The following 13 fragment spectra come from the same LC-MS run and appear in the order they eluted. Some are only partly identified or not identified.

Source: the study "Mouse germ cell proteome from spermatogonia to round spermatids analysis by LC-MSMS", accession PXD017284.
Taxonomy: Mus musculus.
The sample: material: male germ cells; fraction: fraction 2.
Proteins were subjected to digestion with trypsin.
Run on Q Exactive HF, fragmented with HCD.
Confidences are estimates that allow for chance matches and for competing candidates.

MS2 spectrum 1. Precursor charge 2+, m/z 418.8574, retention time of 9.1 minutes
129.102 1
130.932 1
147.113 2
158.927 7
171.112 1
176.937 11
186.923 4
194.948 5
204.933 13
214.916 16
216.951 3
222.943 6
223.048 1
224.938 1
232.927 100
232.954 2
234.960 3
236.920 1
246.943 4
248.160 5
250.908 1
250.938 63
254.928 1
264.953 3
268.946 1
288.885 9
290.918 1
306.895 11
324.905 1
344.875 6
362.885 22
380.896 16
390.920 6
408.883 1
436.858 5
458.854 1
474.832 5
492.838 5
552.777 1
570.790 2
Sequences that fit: no peptide assigned

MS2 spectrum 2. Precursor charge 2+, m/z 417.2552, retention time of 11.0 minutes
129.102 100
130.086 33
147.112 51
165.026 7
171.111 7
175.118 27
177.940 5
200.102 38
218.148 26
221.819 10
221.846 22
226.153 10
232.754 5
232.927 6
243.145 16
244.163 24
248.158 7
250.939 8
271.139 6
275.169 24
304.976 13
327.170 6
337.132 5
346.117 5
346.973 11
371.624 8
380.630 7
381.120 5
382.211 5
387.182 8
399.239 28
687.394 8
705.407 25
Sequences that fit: unknown

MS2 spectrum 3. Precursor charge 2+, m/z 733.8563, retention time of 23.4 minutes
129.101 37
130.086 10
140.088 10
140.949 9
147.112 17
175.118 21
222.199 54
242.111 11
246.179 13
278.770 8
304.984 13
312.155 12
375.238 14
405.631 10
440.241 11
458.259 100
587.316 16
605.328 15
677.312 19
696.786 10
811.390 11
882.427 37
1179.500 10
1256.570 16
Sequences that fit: {"IPGSTEAFSHQHR": "98%"}
Theoretical neutral mass: 1465.7062 Da
Bond coverage: 5 of 12
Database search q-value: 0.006
Protein: Paired amphipathic helix protein Sin3a (Sin3a, Q60520)
Location: 20-32
Order not shown by the fragments: G3-E6, F8-H12
Matched peaks: 175.118 is y1, 242.111 is internal PGS, 677.312 is y12²⁺, 811.390 is y6, 882.427 is y7, 1256.570 is y11

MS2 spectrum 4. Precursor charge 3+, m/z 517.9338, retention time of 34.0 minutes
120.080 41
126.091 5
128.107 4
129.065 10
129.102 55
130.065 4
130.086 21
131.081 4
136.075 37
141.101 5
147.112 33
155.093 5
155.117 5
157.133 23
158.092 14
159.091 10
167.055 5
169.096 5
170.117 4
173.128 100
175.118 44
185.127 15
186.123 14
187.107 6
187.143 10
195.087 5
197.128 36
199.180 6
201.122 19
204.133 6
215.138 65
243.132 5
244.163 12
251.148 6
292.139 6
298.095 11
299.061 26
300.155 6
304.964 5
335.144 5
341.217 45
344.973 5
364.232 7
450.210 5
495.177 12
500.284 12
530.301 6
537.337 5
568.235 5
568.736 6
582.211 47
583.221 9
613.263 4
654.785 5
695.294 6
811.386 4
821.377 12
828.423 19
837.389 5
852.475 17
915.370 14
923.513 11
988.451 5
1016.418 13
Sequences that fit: unidentified

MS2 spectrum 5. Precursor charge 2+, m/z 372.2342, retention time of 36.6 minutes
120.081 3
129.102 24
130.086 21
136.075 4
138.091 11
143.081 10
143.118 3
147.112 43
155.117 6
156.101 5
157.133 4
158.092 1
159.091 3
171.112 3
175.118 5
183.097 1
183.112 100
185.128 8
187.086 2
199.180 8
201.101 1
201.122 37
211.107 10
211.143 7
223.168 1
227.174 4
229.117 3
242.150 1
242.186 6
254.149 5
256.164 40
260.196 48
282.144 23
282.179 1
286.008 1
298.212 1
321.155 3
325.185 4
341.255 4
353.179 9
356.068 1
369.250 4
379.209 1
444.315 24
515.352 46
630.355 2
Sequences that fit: {"EVAALLK": "75%"}
Matched peaks: 129.102 is y1-H2O, 130.086 is y1-NH3, 143.081 is internal AA, 143.118 is internal VA-CO, 147.112 is y1, 157.133 is internal AL-CO, 171.112 is internal VA, 185.128 is internal AL, 199.180 is internal LL-CO, 201.122 is a2, 211.107 is b2-H2O, 227.174 is internal LL, 229.117 is b2, 242.150 is internal VAA, 242.186 is y2-H2O, 256.164 is internal AAL, 260.196 is y2, 282.144 is b3-H2O, 298.212 is internal ALL, 353.179 is b4-H2O, 369.250 is internal AALL, 444.315 is y4, 515.352 is y5

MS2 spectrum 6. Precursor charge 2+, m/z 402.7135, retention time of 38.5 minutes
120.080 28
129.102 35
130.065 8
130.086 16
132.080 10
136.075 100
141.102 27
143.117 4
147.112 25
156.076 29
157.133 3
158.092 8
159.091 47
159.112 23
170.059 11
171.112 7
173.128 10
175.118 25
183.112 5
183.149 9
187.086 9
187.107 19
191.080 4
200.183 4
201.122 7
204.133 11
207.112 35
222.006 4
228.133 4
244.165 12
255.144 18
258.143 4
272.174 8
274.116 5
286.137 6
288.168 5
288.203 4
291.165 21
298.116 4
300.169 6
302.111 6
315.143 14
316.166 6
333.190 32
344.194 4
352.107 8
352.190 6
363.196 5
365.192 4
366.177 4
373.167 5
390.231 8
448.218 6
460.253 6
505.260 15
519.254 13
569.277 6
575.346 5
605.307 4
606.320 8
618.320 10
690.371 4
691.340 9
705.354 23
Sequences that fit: {"VSVADWK": "95%"}
Theoretical neutral mass: 803.4178 Da
Bond coverage: 6 of 6
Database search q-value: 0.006
Protein: Eukaryotic translation initiation factor 2-alpha kinase 3 (Eif2ak3, Q9Z2B5)
Location: 308-314
Order not shown by the fragments: none
Matched peaks: 129.102 is y1-H2O, 130.086 is y1-NH3, 147.112 is y1, 159.091 is imm. W, 159.112 is a2, 187.107 is b2, 258.143 is internal SVA, 286.137 is internal VAD, 316.166 is y2-NH3, 333.190 is y2, 373.167 is internal SVAD, 448.218 is y3, 519.254 is y4, 618.320 is y5, 705.354 is y6

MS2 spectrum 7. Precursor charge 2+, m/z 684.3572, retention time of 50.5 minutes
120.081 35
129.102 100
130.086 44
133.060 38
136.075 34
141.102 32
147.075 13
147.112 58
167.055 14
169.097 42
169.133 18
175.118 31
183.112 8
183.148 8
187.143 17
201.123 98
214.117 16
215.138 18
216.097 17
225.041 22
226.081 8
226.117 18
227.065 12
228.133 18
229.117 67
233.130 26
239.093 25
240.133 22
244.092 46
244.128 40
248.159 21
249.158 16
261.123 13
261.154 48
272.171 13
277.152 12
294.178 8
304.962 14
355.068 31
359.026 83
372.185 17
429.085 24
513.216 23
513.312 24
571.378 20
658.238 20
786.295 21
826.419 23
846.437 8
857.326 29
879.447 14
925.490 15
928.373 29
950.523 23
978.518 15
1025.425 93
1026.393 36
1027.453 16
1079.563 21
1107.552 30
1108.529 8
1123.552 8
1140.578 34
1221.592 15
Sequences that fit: {"DQFDYKPILTK": "55%"}
Matched peaks: 120.081 is imm. F, 129.102 is y1-H2O, 130.086 is y1-NH3, 136.075 is imm. Y, 147.112 is y1, 216.097 is a2, 226.081 is b2-H2O, 227.065 is b2-NH3, 244.092 is b2, 248.159 is y2, 571.378 is y5

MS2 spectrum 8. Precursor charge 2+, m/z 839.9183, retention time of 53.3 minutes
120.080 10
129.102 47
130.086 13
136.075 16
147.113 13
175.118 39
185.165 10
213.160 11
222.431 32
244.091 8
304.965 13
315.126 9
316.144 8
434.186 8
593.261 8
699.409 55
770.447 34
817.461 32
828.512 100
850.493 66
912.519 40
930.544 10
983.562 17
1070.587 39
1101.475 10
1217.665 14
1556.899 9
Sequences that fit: {"SSSAEFSAAAAPGSALVR": "90%"}
Theoretical neutral mass: 1677.8322 Da
Bond coverage: 7 of 17
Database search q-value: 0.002
Protein: Zinc finger FYVE domain-containing protein 26 (Zfyve26, Q5DU37)
Location: 1752-1769
Order not shown by the fragments: S1-E5, P12-V17
Matched peaks: 120.080 is imm. F, 175.118 is y1, 244.091 is b3-H2O, 315.126 is b4-H2O, 699.409 is y7, 770.447 is y8, 912.519 is y10, 983.562 is y11, 1070.587 is y12, 1217.665 is y13

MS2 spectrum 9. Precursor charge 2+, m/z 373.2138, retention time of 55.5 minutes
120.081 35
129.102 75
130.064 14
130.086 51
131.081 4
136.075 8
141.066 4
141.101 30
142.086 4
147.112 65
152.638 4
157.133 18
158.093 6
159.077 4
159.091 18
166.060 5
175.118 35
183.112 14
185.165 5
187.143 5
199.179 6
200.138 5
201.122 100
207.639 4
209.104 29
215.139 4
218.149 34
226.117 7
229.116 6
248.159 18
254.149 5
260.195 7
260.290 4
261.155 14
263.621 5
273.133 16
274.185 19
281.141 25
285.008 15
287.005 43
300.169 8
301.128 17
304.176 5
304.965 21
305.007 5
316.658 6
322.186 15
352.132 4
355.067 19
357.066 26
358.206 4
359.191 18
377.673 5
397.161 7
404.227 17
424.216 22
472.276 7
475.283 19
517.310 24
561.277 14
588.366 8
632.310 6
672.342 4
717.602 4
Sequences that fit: none found

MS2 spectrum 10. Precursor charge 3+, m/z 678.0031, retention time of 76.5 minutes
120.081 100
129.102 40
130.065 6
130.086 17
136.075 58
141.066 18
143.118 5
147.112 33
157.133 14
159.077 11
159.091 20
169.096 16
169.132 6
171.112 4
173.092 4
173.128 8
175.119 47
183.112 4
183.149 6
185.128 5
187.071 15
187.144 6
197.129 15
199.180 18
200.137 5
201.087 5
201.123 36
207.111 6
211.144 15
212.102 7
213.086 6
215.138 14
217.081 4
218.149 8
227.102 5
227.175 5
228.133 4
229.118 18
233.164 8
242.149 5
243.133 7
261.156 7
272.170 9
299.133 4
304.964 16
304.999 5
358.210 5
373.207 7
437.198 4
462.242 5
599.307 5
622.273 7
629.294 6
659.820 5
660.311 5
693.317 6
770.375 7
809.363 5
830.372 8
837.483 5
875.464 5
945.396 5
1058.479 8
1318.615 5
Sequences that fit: not identified
Part of the spectrum fits: ADDPNSIFLIDHAWTC[+57.0215]R, 3+, precursor 677.65. Ions: 175.119 is y1, 187.071 is b2, 622.273 is y4, 693.317 is y5, 830.372 is y6, 945.396 is y7, 1058.479 is y8

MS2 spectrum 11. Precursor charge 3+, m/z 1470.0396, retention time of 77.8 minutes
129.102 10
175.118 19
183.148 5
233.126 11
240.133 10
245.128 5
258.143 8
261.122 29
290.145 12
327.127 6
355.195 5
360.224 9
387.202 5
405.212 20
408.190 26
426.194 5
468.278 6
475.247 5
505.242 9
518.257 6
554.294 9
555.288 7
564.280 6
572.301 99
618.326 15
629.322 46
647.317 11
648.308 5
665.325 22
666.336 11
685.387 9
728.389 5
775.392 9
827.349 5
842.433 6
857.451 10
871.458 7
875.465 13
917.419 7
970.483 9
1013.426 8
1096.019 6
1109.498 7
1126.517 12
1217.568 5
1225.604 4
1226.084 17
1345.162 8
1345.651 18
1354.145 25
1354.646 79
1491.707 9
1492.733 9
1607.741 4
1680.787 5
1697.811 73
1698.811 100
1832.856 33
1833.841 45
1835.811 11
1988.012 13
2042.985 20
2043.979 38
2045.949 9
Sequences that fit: unidentified

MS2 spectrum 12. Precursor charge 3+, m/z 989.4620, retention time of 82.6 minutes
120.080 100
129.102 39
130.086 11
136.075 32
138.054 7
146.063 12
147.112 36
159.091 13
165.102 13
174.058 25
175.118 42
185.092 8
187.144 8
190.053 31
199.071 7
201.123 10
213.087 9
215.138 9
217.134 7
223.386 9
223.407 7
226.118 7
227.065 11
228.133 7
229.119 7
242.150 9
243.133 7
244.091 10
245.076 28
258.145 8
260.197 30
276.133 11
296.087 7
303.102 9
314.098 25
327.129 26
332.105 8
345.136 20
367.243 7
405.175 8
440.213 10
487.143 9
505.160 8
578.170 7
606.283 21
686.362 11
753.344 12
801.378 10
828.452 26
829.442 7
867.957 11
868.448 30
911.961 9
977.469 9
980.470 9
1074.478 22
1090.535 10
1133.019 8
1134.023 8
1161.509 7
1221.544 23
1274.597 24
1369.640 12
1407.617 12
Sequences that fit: unknown

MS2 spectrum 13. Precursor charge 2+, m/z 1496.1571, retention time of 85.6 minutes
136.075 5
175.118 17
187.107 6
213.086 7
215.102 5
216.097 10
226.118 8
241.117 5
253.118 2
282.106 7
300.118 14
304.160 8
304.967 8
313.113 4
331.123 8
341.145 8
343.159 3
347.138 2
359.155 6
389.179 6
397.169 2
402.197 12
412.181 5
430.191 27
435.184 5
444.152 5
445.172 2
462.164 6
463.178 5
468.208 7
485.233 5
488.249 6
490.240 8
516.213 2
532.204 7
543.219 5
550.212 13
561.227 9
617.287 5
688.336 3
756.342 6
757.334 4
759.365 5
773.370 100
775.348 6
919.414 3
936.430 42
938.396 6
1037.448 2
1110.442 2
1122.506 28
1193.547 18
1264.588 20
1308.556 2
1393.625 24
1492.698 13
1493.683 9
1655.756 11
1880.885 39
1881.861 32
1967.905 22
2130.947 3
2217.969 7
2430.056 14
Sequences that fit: unknown